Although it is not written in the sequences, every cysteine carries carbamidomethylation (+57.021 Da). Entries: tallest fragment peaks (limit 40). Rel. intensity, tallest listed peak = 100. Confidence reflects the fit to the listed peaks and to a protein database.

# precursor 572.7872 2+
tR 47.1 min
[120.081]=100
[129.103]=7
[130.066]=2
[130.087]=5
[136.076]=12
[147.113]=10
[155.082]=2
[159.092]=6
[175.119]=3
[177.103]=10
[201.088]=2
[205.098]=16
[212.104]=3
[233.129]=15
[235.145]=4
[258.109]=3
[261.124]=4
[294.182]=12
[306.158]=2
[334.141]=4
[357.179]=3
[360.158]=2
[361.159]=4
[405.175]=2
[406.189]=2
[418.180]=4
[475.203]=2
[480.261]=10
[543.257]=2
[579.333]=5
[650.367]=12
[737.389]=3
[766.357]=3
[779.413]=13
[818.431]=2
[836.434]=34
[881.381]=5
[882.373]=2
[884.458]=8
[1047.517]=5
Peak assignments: 147.113: y1 +K, 294.182: y2 +F, 737.389: y6, 884.458: y7 +F, 1047.517: y8 +Y, 261.124: b2 +PY, 129.103: y1-H2O, 130.087: y1-NH3, 233.129: a2, 357.179: int ENL, 120.081: imm F, 136.076: imm Y
Assignment: PYFSENLFK
Est. probability: 0.99
Chemical formula: C56H77N11O15
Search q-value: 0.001
Measured neutral mass: 1143.560 Da
Specificity: one end was not made by the enzyme

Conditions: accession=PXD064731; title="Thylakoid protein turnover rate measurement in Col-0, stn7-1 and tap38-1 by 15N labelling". The sample originates from Arabidopsis thaliana. Sample details: strain: Col-0; genotype: wild type; treatment: 15N metabolic labelling. Digestion protease: trypsin. Mass spectrometer Orbitrap Exploris 240, fragmentation HCD.